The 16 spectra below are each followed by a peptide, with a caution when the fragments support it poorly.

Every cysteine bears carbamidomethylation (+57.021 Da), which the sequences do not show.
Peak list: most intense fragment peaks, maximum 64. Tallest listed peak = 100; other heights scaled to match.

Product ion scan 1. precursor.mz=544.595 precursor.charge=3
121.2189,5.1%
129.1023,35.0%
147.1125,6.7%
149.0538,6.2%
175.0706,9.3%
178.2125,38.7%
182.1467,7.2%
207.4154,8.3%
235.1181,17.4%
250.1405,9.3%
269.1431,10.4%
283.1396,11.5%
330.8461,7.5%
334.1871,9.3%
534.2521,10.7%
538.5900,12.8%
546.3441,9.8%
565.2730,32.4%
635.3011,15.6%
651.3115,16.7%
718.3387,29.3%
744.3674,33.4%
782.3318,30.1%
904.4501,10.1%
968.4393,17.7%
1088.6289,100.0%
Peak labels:
- y1+ +K, 147.1125
- y5+, 534.2521
- y6+ +T, 635.3011
- y7+ +M[Oxidation], 782.3318
- y9+ +SV, 968.4393
- y12++ +PHV, 651.3115
- b5+, 565.2730
- b5++, 283.1396
- y1-H2O+, 129.1023
- y7-CH4SO+, 718.3387
- a2+, 175.0706
- prec-H2O+++, 538.5900
- internal PHV, 334.1871
Match: N[Deamidated]SKPHVSVM[Oxidation]TSQGDK, very likely
Bonds covered: 7 of 14

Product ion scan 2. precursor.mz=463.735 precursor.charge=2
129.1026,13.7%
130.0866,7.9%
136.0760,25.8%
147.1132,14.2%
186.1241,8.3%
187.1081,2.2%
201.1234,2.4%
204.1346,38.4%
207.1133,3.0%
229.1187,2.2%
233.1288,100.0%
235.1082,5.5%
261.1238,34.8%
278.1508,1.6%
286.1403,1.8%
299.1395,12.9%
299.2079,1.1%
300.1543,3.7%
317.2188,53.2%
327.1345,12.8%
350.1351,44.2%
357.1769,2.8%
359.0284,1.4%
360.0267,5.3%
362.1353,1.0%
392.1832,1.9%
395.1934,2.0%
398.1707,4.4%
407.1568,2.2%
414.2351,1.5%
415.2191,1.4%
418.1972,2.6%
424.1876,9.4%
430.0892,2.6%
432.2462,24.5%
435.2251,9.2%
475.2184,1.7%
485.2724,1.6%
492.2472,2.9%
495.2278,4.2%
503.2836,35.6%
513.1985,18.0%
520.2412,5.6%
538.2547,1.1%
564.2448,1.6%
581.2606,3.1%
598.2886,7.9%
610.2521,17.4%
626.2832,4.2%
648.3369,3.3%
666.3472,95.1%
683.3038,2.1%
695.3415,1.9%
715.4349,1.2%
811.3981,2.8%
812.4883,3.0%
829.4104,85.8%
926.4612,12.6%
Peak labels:
- y1+ +K, 147.1132
- y2+ +G, 204.1346
- y3+ +L, 317.2188
- y4+ +D, 432.2462
- y5+ +A, 503.2836
- y6+ +Y, 666.3472
- y7+ +Y, 829.4104
- b2+ +PY, 261.1238
- b3+ +Y, 424.1876
- b4+ +A, 495.2278
- b5+ +D, 610.2521
- y1-H2O+, 129.1026
- y1-NH3+, 130.0866
- y2-H2O+, 186.1241
- y2-NH3+, 187.1081
- y3-H2O+, 299.2079
- y4-H2O+, 414.2351
- y4-NH3+, 415.2191
- y5-H2O+, 485.2724
- y6-H2O+, 648.3369
- y7-H2O+, 811.3981
- a2+, 233.1288
- prec+, 926.4612
- internal DL-CO, 201.1234
- internal YA-CO, 207.1133
- internal DL, 229.1187
- internal YA, 235.1082
- internal DLG, 286.1403
- internal YY-CO, 299.1395
- internal ADL, 300.1543
- internal YY, 327.1345
- internal YAD, 350.1351
- internal ADLG, 357.1769
- internal YYA, 398.1707
- internal YYAD, 513.1985
- Y immonium, 136.0760
Match: PYYADLGK, near certain
Bonds covered: 7 of 7

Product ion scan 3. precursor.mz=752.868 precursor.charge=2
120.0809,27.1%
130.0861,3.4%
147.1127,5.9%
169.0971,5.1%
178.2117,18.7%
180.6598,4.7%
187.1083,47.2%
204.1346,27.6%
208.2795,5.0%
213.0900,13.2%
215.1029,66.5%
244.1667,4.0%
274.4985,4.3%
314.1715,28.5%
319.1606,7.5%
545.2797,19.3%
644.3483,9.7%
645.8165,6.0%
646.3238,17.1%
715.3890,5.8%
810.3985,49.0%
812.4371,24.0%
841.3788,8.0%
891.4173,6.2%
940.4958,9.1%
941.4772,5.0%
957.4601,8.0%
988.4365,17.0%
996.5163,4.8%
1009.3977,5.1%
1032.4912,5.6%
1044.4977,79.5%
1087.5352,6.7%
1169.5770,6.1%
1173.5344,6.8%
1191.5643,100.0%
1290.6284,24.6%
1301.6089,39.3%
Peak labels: nothing assigned
Match: unassigned

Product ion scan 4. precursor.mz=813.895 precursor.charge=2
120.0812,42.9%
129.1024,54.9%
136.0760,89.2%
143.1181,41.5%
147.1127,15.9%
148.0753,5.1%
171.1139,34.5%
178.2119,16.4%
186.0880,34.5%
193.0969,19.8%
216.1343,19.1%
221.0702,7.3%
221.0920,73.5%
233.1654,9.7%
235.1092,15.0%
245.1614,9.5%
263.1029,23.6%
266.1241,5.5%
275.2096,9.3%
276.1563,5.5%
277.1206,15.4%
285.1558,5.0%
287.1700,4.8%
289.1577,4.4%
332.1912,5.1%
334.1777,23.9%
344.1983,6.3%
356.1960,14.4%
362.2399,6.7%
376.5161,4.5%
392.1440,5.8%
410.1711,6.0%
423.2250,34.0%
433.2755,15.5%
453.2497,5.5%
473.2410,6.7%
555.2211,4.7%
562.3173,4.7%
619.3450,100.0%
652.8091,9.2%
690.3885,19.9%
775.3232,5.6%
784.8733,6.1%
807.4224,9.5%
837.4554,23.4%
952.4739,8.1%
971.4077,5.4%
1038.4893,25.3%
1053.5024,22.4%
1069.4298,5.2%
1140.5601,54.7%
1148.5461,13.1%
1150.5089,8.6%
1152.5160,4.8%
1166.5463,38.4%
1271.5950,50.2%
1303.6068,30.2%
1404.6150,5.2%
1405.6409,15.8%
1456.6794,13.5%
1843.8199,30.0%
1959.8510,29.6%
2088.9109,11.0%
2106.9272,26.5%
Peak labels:
- y1+ +K, 147.1127
- y2+ +E, 276.1563
- y3+ +F, 423.2250
- y5+ +PV, 619.3450
- y6+ +A, 690.3885
- y7+ +F, 837.4554
- y8+ +D, 952.4739
- y10+ +ST, 1140.5601
- y11+ +M, 1271.5950
- y13+ +GQ, 1456.6794
- b2+ +AV, 171.1139
- b4+ +GQ, 356.1960
- y1-H2O+, 129.1024
- a2+, 143.1181
- internal VGQ, 285.1558
- internal PVF, 344.1983
- internal PVFE, 473.2410
- F immonium, 120.0812
Match: AVGQMSTDFAPVFEK, near certain
Bonds covered: 10 of 14

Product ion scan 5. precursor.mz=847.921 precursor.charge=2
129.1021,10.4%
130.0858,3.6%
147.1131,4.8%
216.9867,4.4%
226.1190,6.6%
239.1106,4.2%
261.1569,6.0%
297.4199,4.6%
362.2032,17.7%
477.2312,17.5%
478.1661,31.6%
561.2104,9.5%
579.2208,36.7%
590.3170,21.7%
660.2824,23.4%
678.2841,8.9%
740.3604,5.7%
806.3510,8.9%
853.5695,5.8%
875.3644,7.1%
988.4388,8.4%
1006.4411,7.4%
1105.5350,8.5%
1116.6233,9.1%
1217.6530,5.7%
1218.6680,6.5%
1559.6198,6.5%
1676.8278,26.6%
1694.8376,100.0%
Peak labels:
- y1+ +K, 147.1131
- y2+ +N, 261.1569
- y3+ +T, 362.2032
- y4+ +D, 477.2312
- y5+ +L, 590.3170
- y10+, 1116.6233
- y11+ +T, 1217.6530
- b4+, 478.1661
- b5+ +T, 579.2208
- b6+ +V, 678.2841
- b7+ +Q, 806.3510
- b9+ +SL, 1006.4411
- b10+ +V, 1105.5350
- y1-H2O+, 129.1021
- y1-NH3+, 130.0858
- b5-H2O+, 561.2104
- b6-H2O+, 660.2824
- b8-H2O+, 875.3644
- b9-H2O+, 988.4388
- prec+, 1694.8376
Match: N[Ammonia-loss]NEHTVQSLVLDTNK, long shot / NN[Ammonia-loss]EHTVQSLVLDTNK, long shot

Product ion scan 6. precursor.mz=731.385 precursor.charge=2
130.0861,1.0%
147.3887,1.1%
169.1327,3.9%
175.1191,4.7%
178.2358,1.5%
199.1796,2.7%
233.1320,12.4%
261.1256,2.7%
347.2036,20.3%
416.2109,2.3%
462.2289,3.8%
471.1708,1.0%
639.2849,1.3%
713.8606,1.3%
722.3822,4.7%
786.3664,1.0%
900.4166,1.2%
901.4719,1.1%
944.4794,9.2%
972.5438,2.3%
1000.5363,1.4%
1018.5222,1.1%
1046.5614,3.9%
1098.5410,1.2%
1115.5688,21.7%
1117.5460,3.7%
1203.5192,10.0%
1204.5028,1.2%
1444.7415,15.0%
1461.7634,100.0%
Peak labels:
- y1+ +R, 175.1191
- y3+ +TA, 347.2036
- y4+ +N[Deamidated], 462.2289
- y10+, 1046.5614
- b3+ +QMR, 416.2109
- b8+, 901.4719
- b9+ +V, 1000.5363
- b10+ +N[Deamidated], 1115.5688
- b10-NH3+, 1098.5410
- a9+, 972.5438
- prec-H2O++, 722.3822
- prec+, 1461.7634
Match: QMRPGAFLVN[Deamidated]TAR, very likely
Bonds covered: 5 of 12

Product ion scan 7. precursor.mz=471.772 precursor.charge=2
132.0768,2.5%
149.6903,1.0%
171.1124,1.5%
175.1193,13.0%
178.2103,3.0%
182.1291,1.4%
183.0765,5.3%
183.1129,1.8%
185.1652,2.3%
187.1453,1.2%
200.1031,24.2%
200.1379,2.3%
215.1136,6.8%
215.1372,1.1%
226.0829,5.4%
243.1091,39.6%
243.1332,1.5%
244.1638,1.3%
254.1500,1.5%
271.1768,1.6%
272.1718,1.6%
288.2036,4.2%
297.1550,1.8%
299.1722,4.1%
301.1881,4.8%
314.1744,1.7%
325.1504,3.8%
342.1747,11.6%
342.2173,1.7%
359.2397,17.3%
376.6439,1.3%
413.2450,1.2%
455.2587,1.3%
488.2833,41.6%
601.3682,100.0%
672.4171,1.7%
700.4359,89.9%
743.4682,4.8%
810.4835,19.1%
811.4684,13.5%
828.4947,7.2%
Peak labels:
- y1+ +R, 175.1193
- y2+ +L, 288.2036
- y3+ +A, 359.2397
- y4+ +E, 488.2833
- y5+ +I, 601.3682
- y5++, 301.1881
- y6+ +V, 700.4359
- y7+ +Q, 828.4947
- b2+ +[Carbamyl]-AQ, 243.1091
- b3+ +V, 342.1747
- b4+ +I, 455.2587
- y2-NH3+, 271.1768
- y3-NH3+, 342.2173
- y7-H2O+, 810.4835
- y7-NH3+, 811.4684
- b2-NH3+, 226.0829
- b3-NH3+, 325.1504
- a2+, 215.1136
- internal IE-CO, 215.1372
- internal IE, 243.1332
Match: [Carbamyl]-AQVIEALR, very likely
Bonds covered: 7 of 7

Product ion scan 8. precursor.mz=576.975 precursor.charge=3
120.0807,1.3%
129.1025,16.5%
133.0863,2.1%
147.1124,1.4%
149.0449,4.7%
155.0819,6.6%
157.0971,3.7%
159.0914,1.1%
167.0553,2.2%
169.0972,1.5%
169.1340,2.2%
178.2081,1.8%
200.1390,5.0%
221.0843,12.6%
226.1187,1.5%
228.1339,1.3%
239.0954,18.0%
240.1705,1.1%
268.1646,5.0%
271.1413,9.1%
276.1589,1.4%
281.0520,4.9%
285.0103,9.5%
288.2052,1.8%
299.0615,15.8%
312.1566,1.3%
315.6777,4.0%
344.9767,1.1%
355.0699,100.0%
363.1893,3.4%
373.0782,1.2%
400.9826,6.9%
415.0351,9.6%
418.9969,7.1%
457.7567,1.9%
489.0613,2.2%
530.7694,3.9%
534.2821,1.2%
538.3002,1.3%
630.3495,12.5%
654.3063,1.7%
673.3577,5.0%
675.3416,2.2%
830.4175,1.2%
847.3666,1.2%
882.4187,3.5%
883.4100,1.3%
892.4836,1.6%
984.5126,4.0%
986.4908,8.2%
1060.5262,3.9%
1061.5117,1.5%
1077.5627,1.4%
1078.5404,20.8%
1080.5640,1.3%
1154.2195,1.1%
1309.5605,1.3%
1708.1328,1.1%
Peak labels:
- y1+ +K, 147.1124
- y2+ +E, 276.1589
- y3+ +S, 363.1893
- y6+ +PAV, 630.3495
- y6++, 315.6777
- y8+ +D[Cation:Al]L, 882.4187
- y10+ +PV, 1078.5404
- y13++ +PGI, 673.3577
- b2+ +GV, 157.0971
- b3+ +N, 271.1413
- b6+ +LPG, 538.3002
- b10+, 986.4908
- y10-H2O+, 1060.5262
- y10-NH3+, 1061.5117
- y10-H2O++, 530.7694
- a2+, 129.1025
- internal LPG, 268.1646
Match: GVNLPGIPVDLPAVSEK plus an aluminium ion in place of three protons (+23.958 Da), site not determined, toss-up / GVNLPGLPVDLPAVSEK plus an aluminium ion in place of three protons (+23.958 Da), site not determined, long shot

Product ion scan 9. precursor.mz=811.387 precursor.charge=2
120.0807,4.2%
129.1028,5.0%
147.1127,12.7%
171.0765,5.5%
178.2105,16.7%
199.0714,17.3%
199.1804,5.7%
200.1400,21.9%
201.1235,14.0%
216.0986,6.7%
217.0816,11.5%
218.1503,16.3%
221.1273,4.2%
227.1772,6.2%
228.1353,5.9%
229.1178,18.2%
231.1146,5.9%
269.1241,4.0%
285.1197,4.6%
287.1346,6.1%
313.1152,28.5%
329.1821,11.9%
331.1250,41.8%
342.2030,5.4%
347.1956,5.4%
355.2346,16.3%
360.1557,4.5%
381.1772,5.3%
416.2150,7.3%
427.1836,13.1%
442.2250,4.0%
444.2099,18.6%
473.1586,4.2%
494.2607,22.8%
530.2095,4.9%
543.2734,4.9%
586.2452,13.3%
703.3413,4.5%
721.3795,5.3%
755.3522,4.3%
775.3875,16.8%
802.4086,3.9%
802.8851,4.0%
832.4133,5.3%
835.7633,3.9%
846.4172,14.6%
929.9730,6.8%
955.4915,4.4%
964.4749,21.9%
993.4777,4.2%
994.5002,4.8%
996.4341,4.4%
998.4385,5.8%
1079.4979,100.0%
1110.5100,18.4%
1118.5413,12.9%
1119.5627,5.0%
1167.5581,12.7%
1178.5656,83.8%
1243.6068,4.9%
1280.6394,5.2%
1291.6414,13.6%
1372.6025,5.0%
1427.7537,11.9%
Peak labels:
- y1+ +K, 147.1127
- y2+ +A, 218.1503
- y3+ +E, 347.1956
- y4+ +F, 494.2607
- y6+ +NL, 721.3795
- y8+ +DQ, 964.4749
- y9+ +D, 1079.4979
- y10+ +V, 1178.5656
- y11+ +L, 1291.6414
- y12++ +N, 703.3413
- b2+ +N[Deamidated]T, 217.0816
- b3+ +N, 331.1250
- b4+ +L, 444.2099
- b5+ +V, 543.2734
- y1-H2O+, 129.1028
- y2-H2O+, 200.1400
- y2-NH3+, 201.1235
- y3-H2O+, 329.1821
- y7-NH3+, 832.4133
- y7-H2O++, 416.2150
- b2-H2O+, 199.0714
- b3-H2O+, 313.1152
- b4-NH3+, 427.1836
- b10-H2O+, 1110.5100
- prec-NH3++, 802.8851
- internal TN, 216.0986
- internal NL, 228.1353
- internal DDQN, 473.1586
- F immonium, 120.0807
Match: N[Deamidated]TNLVDDQNLFEAK, very likely / NTN[Deamidated]LVDDQNLFEAK, long shot
Bonds covered: 10 of 13

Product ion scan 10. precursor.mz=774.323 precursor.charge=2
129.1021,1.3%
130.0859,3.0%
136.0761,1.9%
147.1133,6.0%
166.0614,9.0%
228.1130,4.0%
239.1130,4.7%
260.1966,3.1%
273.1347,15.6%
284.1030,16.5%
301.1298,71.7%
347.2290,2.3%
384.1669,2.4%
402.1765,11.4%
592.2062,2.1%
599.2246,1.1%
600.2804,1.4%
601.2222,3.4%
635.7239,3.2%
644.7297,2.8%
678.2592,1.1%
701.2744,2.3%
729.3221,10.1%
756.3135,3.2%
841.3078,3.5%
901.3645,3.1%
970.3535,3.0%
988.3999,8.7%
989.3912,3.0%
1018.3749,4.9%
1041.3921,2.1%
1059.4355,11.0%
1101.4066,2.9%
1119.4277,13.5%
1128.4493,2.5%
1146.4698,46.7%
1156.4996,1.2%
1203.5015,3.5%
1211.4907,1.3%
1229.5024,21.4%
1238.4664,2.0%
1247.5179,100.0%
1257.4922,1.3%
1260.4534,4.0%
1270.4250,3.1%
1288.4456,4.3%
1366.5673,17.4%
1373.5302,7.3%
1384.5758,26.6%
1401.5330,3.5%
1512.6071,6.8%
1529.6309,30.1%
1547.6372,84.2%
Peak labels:
- y1+ +K, 147.1133
- y2+ +L, 260.1966
- y3+ +S, 347.2290
- y8+, 901.3645
- y9+ +S, 988.3999
- y10+ +A, 1059.4355
- y11+ +S, 1146.4698
- y12+ +T, 1247.5179
- y13+ +H, 1384.5758
- b2+ +YH, 301.1298
- b3+ +T, 402.1765
- b8+, 841.3078
- b9+ +E, 970.3535
- b10+ +A, 1041.3921
- b12+ +CS, 1288.4456
- b12++, 644.7297
- b13+ +L, 1401.5330
- b13++, 701.2744
- y1-H2O+, 129.1021
- y1-NH3+, 130.0859
- y11-H2O+, 1128.4493
- y12-H2O+, 1229.5024
- y13-H2O+, 1366.5673
- b3-H2O+, 384.1669
- b11-H2O++, 592.2062
- b12-H2O++, 635.7239
- a2+, 273.1347
- a12+, 1260.4534
- a13+, 1373.5302
- prec+, 1547.6372
- internal HT, 239.1130
- Y immonium, 136.0761
Match: YHTSASGDEACSLK and a sodium ion in place of a proton (+21.982 Da), position not fixed by the fragments, very likely

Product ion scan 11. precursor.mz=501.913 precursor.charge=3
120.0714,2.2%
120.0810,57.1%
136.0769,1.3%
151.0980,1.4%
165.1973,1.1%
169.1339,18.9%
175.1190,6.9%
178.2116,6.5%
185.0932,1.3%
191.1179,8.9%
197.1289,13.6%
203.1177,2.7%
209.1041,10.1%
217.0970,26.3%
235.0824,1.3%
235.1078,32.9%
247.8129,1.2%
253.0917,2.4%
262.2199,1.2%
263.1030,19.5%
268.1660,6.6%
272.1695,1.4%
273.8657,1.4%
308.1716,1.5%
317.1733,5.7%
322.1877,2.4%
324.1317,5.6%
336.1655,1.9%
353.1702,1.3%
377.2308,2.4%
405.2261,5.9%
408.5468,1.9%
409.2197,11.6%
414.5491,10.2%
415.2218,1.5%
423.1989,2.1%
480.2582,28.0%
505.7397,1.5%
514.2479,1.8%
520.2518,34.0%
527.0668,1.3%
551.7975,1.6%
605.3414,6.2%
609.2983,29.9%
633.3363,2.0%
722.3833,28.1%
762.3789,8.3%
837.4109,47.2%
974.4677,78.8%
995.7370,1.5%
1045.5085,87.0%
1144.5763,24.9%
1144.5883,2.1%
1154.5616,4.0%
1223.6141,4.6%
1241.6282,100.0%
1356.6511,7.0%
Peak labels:
- y1+ +R, 175.1190
- y2+ +F, 322.1877
- y3+ +S, 409.2197
- y4+ +A, 480.2582
- y5+ +E, 609.2983
- y6+ +L, 722.3833
- y7+ +D, 837.4109
- y8+ +H, 974.4677
- y9+ +A, 1045.5085
- y10+ +V, 1144.5763
- y11+ +P, 1241.6282
- y11+++, 414.5491
- y12+ +D, 1356.6511
- b2+ +FD, 263.1030
- y9-H2O++, 514.2479
- y11-H2O+, 1223.6141
- a2+, 235.1078
- internal PV-CO, 169.1339
- internal PV, 197.1289
- internal AH, 209.1041
- internal HD, 253.0917
- internal PVA, 268.1660
- internal VAH, 308.1716
- internal AHD, 324.1317
- internal PVAH, 405.2261
- internal VAHD, 423.1989
- internal PVAHD, 520.2518
- internal PVAHDL, 633.3363
- F immonium, 120.0810
Match: FDPVAHDLEASFR, near certain
Bonds covered: 12 of 12

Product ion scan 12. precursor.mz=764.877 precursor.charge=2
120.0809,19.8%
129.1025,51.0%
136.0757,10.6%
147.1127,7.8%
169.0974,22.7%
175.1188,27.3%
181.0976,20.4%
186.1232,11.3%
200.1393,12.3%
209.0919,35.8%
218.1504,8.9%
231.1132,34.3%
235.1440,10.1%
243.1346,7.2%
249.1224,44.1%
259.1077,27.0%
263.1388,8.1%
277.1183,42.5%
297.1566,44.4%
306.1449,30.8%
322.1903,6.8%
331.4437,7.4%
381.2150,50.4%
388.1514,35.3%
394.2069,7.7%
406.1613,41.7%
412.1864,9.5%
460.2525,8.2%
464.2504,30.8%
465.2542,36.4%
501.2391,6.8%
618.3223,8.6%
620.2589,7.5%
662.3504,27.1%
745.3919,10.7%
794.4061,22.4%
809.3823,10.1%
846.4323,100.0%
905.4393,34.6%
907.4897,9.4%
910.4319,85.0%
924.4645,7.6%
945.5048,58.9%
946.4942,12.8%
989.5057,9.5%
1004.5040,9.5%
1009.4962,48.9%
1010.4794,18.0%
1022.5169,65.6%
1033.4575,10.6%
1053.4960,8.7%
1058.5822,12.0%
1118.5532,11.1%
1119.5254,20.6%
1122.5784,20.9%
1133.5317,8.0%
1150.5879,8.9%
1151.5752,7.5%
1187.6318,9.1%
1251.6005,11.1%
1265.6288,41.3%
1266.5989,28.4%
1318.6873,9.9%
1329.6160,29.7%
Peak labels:
- y1+ +R, 175.1188
- y4+ +LGD, 460.2525
- y6+ +TT, 662.3504
- y7+ +M[Oxidation], 809.3823
- y8+ +T, 910.4319
- y9+ +V, 1009.4962
- y10+ +I, 1122.5784
- b2+ +EF, 277.1183
- b3+ +E, 406.1613
- b5+ +IV, 618.3223
- y8-CH4SO+, 846.4323
- y9-CH4SO+, 945.5048
- y10-CH4SO+, 1058.5822
- y11-CH4SO+, 1187.6318
- b2-H2O+, 259.1077
- b3-H2O+, 388.1514
- b4-H2O+, 501.2391
- a2+, 249.1224
- F immonium, 120.0809
Match: EFEIVTM[Oxidation]TTLGDR via the M+1 peak, near certain
Bonds covered: 8 of 12

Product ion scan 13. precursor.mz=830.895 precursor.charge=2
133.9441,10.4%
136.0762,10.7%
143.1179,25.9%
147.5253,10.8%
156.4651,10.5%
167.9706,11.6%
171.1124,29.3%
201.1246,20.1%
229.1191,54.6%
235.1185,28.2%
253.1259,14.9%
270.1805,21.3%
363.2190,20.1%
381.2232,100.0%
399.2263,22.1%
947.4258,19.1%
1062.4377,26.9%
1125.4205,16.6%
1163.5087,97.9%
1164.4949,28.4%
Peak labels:
- y3+ +PHK, 381.2232
- y7+, 947.4258
- y8+ +N[Deamidated], 1062.4377
- y9+ +T, 1163.5087
- b2+ +GI, 171.1124
- b3+ +V, 270.1805
- b4+ +E, 399.2263
- a2+, 143.1179
- internal VT, 201.1246
- internal VE, 229.1191
- internal PH, 235.1185
Match: GIVEVTN[Deamidated]CFCVPHK, likely

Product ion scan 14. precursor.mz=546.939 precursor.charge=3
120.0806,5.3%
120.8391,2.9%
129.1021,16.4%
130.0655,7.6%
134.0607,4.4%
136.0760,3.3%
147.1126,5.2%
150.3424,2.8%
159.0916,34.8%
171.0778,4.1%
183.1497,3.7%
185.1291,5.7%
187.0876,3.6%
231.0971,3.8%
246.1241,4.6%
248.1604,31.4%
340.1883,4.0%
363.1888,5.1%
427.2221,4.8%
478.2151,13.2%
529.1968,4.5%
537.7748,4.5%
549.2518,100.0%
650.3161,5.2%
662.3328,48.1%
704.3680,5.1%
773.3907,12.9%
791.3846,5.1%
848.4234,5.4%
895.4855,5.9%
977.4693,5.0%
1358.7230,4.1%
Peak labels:
- y1+ +K, 147.1126
- y2+ +T, 248.1604
- y3+ +D, 363.1888
- y4+ +D, 478.2151
- y5+ +A, 549.2518
- y6+ +I, 662.3328
- y7+ +W, 848.4234
- b6+, 704.3680
- b7+ +S, 791.3846
- b8+ +W, 977.4693
- y1-H2O+, 129.1021
- y4-NH3++, 231.0971
- b7-H2O+, 773.3907
- internal IA, 185.1291
- Y immonium, 136.0760
- W immonium, 159.0916
Match: YGKP[Oxidation]LESWIADDTK, likely

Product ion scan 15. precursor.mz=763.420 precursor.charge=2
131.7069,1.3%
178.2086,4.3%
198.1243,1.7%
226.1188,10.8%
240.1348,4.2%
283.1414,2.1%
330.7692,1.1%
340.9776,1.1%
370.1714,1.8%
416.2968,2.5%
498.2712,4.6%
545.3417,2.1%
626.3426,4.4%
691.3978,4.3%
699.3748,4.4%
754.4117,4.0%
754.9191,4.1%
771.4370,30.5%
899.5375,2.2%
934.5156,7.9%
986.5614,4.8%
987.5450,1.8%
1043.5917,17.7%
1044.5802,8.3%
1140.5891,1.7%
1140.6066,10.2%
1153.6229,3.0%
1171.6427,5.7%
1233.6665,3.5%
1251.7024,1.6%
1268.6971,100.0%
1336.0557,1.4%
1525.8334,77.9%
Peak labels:
- y3+ +LRK, 416.2968
- y4+ +E, 545.3417
- y6+ +PE, 771.4370
- y7+ +K, 899.5375
- y8+ +S, 986.5614
- y9+ +G, 1043.5917
- y10+ +Q, 1171.6427
- y11+ +P, 1268.6971
- y12++ +L, 691.3978
- y10-H2O+, 1153.6229
- y11-NH3++, 626.3426
- b3-H2O+, 240.1348
- prec-H2O++, 754.4117
- prec-NH3++, 754.9191
- prec+, 1525.8334
- internal PQ-CO, 198.1243
- internal PQ, 226.1188
- internal PQG, 283.1414
- internal PQGS, 370.1714
- internal PQGSK, 498.2712
Match: GSLPQGSKPEELRK, near certain
Bonds covered: 9 of 13

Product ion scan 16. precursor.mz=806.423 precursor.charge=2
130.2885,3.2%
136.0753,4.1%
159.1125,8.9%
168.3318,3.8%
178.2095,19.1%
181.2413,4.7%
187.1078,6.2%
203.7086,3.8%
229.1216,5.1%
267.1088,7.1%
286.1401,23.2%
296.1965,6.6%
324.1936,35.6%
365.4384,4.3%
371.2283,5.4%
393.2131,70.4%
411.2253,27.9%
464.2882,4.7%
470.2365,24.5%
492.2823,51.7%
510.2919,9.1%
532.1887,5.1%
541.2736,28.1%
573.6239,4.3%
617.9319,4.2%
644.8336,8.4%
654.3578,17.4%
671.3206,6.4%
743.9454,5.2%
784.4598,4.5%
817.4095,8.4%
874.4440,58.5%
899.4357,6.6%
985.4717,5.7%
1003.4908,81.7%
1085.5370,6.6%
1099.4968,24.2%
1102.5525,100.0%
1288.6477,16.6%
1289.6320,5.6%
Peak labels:
- y4+, 470.2365
- y5+ +A, 541.2736
- y6+ +L, 654.3578
- y7+ +Y, 817.4095
- y8+ +G, 874.4440
- y9+ +E, 1003.4908
- y10+ +V, 1102.5525
- y12+ +SV, 1288.6477
- y12++, 644.8336
- b3+ +[Glu->pyro-Glu]-ELV, 324.1936
- b4+ +S, 411.2253
- b5+ +V, 510.2919
- y2-NH3+, 187.1078
- y9-H2O+, 985.4717
- y10-NH3+, 1085.5370
- b4-H2O+, 393.2131
- b5-H2O+, 492.2823
- a3+, 296.1965
- internal HE, 267.1088
- internal VEG, 286.1401
- Y immonium, 136.0753
Match: [Glu->pyro-Glu]-ELVSVVEGYLAHEGK, likely

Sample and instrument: Species listed for the study: Spodoptera frugiperda and Trichoplusia ni. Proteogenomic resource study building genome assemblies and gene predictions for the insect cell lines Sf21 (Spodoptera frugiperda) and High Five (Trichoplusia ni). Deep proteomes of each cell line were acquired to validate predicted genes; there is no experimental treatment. The peptides result from digestion with trypsin. Fragment m/z values are singly charged equivalents where a charge could be assigned, and as recorded otherwise.